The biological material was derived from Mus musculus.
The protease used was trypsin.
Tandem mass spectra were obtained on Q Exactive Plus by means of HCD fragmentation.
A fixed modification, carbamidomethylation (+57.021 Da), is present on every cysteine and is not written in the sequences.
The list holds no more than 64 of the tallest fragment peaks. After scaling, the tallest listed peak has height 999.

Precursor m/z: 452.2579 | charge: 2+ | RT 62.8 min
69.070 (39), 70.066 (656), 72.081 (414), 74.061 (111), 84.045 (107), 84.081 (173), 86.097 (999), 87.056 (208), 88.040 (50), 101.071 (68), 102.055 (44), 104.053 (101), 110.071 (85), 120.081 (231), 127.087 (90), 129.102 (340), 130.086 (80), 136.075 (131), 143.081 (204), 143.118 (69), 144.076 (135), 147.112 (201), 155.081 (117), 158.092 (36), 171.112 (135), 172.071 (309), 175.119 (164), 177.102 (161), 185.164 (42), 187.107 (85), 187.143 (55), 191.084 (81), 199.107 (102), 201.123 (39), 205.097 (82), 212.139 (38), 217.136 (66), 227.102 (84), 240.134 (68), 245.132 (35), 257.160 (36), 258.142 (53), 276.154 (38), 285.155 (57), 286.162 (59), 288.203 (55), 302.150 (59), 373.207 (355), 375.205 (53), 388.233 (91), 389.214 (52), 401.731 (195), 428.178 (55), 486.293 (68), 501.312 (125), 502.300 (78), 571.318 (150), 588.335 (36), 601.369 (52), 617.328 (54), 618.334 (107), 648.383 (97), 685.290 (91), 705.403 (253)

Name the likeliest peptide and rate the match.
1. TPGFIVNR [0.99]

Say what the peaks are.
70.07 is imm(P) | 72.08 is imm(V) | 74.06 is a1 | 86.10 is imm(L/I) | 87.06 is imm(N) | 120.08 is imm(F) | 127.09 is int PG-CO | 155.08 is int PG | 158.09 is y1-NH3 | 171.11 is a2 | 175.12 is y1 | 177.10 is int GF-CO | 199.11 is b2 | 205.10 is int GF | 302.15 is int PGF | 388.23 is y3 | 401.73 is y7²⁺ | 501.31 is y4 | 648.38 is y5 | 705.40 is y6

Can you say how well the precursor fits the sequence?
Theoretical m/z = 452.2560, thus error = +4.3 ppm.

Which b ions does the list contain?
b2.

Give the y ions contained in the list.
y1, y3, y4, y5, y6 and y7.

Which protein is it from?
Hydroxyacyl-coenzyme A dehydrogenase, mitochondrial (Hadh, Q61425), residues 214 to 221.